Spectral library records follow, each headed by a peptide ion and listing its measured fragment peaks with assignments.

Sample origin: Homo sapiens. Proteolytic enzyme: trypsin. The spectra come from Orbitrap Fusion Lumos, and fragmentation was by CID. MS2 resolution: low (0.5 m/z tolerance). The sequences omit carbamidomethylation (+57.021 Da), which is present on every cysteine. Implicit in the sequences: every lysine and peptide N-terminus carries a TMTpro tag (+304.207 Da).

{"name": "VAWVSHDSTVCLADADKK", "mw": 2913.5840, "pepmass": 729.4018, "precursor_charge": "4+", "mz_array": [420.3,442.4,451.3,508.4,535.3,550.4,550.9,594.3,609.3,628.4,635.3,680.5,684.8,685.3,720.3,721.0,764.9,765.5,778.4,847.5,908.4,909.0,919.1,919.5,920.1,920.5,920.9,921.3,924.5,925.4,1016.5,1022.6,1038.7,1297.7,1298.7,1299.7,1300.7,1301.7,1302.7,1303.7], "intensity_array": [38,48,41,41,48,54,42,35,43,40,41,66,41,58,40,56,75,98,41,34,54,38,75,46,71,51,41,64,46,41,35,52,48,100,77,48,65,82,96,67], "ion": ["","","y(1)","","","b(7)²⁺","","","","","","","","","","","","","","b(5)","y(11)²⁺","","","","","","","","","","b(16)²⁺","","","","","","","","",""]}
Est. probability: 0.99

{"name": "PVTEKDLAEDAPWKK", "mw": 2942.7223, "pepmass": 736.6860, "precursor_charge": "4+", "mz_array": [451.4,583.9,584.4,619.0,619.5,620.0,639.8,640.5,651.4,676.9,680.0,680.7,696.4,715.9,719.9,764.5,815.3,821.6,832.2,833.5,833.9,854.0,854.5,858.5,889.5,890.0,904.6,905.7,922.4,924.2,928.5,929.1,929.5,929.8,930.3,931.0,931.3,1018.6,1312.6,1317.8], "intensity_array": [16,24,12,6,55,21,29,14,6,7,13,7,13,8,6,6,7,6,12,11,12,42,36,8,16,11,11,22,5,7,61,40,40,31,100,18,11,14,5,5], "ion": ["y(1)","y(4)²⁺","","","y(5)²⁺","","b(6)²⁺","","","y(6)²⁺","","","b(7)²⁺","","","","y(13)³⁺","","b(14)³⁺","","y(9)²⁺","b(10)²⁺","","","b(11)²⁺","","","","","","","b(12)-H2O²⁺","","","","","","","",""]}
Est. probability: 0.99